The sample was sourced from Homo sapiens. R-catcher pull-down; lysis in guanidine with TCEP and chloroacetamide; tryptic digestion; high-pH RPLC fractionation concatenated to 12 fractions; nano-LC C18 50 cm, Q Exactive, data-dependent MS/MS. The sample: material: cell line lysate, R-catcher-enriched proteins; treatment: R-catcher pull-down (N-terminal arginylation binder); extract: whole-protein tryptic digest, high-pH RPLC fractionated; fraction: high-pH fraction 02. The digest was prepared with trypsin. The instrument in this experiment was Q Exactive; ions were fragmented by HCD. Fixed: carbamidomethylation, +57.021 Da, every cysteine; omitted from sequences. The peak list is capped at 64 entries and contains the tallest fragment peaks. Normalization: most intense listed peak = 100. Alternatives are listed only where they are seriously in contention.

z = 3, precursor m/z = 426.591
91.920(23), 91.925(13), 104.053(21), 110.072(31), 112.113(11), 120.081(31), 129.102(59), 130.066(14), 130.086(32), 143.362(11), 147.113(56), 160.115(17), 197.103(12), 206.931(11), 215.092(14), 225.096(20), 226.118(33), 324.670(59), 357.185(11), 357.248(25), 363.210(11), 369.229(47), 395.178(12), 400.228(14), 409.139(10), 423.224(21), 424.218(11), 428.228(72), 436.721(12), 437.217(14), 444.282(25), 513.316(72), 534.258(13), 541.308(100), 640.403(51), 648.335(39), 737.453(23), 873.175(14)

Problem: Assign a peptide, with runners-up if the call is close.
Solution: REAALPPVSPLK - confident

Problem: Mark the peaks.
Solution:
y1-18 129.102
y1-17 130.086
y1 147.113
b3 357.185
y3 357.248
y7(2+) 369.229
a4 400.228
b4 428.228
y4 444.282
a5 513.316
b5 541.308
y6 640.403
y7 737.453

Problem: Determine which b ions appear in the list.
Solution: b3, b4 and b5.